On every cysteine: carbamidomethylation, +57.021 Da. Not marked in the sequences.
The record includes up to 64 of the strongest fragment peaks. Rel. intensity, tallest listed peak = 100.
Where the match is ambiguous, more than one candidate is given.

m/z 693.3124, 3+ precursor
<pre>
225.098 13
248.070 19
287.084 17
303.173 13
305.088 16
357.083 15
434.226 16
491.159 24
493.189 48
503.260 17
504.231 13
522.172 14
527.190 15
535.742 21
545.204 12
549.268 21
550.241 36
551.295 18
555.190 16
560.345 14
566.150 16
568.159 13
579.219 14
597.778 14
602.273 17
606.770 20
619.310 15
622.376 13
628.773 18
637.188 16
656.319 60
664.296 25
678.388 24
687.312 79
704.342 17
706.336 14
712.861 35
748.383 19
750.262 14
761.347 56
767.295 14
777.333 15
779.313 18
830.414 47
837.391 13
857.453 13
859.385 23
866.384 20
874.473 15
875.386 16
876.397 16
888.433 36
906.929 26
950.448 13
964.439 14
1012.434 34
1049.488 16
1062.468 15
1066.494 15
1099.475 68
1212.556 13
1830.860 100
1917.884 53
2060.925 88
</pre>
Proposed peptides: {"CSGDYAIVISHNPDN(deam)GTTR": "90%"}
Molecular formula: C85H132N26O33S; Monoisotopic mass: 2076.9171 Da; Mass error: -0.8 ppm; Share of listed intensity explained: 53%; Bonds covered: 13 of 18; Residues whose order the peaks leave open: D4-Y5, N15-R19
Interpreted peaks: 225.098 [int(SH)]; 248.070 [b2]; 287.084 [b3-H2O]; 305.088 [b3]; 549.268 [y5]; 550.241 [y10++]; 597.778 [y11-H2O++]; 602.273 [b11++]; 656.319 [y12++]; 664.296 [y6]; 687.312 [prec-H2O+++]; 704.342 [y13-NH3++]; 712.861 [y13++]; 748.383 [y14++]; 761.347 [y7]; 767.295 [b7]; 866.384 [b8]; 875.386 [y8]; 876.397 [y8 13C]; 906.929 [y17-H2O++]; 950.448 [y18-H2O++]; 1012.434 [y9]; 1066.494 [b10]; 1099.475 [y10]; 1212.556 [y11]; 1830.860 [y17]; 1917.884 [y18]

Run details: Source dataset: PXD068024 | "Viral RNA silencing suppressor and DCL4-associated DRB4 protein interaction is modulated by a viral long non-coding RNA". This sample is of Nicotiana benthamiana origin. Sample details: material: leaf; treatment: TurboID-EYFP-p14 (bait); extract: streptavidin enrichment of biotinylated proteins; dose: 200 µM biotin; time: 40 h post-infiltration plus 6 h biotin; method: timsTOF Pro 2, DDA. The digest was prepared with trypsin.